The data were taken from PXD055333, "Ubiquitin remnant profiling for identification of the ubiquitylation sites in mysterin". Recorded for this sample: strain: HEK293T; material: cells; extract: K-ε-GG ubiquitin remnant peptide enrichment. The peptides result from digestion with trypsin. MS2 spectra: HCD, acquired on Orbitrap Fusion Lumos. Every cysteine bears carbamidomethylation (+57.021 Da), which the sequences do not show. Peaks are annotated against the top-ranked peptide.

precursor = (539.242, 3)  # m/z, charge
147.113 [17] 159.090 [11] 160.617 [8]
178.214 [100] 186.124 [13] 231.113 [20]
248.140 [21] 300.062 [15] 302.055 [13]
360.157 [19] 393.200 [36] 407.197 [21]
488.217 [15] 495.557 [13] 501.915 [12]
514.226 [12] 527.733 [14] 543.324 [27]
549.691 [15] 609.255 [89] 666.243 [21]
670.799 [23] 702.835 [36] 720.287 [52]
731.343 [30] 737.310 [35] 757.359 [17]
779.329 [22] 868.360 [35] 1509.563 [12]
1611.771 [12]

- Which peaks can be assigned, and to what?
  y1+ (147.113), y3+ (407.197), y5+ (609.255), y6+ (737.310), y7+ (868.360), y10++ (670.799), y6-NH3+ (720.287), b3-NH3+ (360.157), b4-H2O+ (488.217), b5-NH3+ (731.343), a2+ (248.140)

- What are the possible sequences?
  QFTEK(gg)MQSDMEK, 0.99

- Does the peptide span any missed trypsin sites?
  Missed sites: 0.

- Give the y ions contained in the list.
  y1, y3, y5, y6, y7 and y10.

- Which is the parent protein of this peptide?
  Zinc finger protein RFP (TRIM27, P14373), residues 293 to 304.